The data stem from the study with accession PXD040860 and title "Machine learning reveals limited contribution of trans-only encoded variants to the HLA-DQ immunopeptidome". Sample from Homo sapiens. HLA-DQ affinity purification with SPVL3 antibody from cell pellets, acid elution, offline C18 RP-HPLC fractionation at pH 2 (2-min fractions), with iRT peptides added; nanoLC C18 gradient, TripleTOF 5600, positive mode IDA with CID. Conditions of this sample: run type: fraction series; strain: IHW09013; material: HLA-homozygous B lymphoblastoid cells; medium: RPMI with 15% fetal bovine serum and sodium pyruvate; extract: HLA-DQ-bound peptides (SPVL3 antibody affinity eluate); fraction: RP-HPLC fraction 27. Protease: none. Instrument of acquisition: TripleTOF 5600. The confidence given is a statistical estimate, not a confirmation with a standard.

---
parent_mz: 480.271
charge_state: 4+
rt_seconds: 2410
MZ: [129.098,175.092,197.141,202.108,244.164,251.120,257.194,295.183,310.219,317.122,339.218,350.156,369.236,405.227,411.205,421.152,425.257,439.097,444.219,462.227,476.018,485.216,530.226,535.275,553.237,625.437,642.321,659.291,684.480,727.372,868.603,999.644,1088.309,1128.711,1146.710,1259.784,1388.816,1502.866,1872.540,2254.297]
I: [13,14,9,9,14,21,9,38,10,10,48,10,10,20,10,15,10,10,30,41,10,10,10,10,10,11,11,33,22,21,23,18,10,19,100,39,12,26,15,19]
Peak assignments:
mz,ion
244.164,y2 +PK
684.480,y6
868.603,y8 +AI
999.644,y9 +M
1146.710,y10 +F
1259.784,y11 +I
1388.816,y12 +E
1502.866,y13 +N
317.122,b3 +AMN
530.226,b5 +VN
659.291,b6 +E
129.098,y1-H2O
175.092,a2
476.018,precursor-NH3 4+
257.194,int(KK)
350.156,int(FMA)
Best hit: AMNVNEIFMAIAKKLPK
Assignment confidence: 99%
Elemental formula: C87H148N22O22S2; Matched intensity: 46%; Cleavages seen: 9 of 16; Protein match: Ras-related protein Rab-5C (RAB5C, P51148); Residues: 168-184; Protein's organism: Homo sapiens